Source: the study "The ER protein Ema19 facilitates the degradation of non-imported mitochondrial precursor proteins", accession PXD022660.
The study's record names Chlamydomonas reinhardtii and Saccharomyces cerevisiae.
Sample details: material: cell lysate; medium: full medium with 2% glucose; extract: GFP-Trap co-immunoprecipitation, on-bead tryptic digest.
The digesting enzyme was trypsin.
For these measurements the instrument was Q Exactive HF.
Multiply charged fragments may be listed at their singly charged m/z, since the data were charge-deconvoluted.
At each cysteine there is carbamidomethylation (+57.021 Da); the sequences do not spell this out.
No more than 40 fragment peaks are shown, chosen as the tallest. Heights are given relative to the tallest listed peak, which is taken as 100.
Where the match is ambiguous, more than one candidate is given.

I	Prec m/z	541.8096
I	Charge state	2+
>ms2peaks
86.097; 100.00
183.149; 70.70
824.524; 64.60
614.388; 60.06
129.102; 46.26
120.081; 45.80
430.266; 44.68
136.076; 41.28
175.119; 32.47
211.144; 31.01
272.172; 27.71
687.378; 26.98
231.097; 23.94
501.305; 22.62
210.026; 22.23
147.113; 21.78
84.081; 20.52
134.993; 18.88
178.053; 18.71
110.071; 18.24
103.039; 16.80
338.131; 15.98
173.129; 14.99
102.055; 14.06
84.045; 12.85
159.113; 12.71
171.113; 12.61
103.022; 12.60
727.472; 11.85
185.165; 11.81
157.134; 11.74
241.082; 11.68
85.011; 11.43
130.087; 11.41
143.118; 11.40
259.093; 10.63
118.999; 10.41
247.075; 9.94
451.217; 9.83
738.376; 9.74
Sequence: EEPILAPSVK 99%
Modified residues: none
Formula: C49H83N11O16
Calculated monoisotopic mass: 1081.6019 Da
Error: +2.5 ppm
Share of listed intensity explained: 60%
Protein match: Small ribosomal subunit protein uS3 (RPS3, P05750)
Neutral mass: 1081.605 Da
Peptide ends: one end was not made by the enzyme
Ions assigned:
147.113  y1
430.266  y4
501.305  y5
614.388  y6
727.472  y7
824.524  y8
259.093  b2
129.102  y1-H2O
130.087  y1-NH3
241.082  b2-H2O
338.131  b3-H2O
451.217  b4-H2O
102.055  a1
231.097  a2
183.149  int. PI-CO
211.144  int. PI
84.045  immonium E-H2O
84.081  immonium K-NH3
86.097  immonium L/I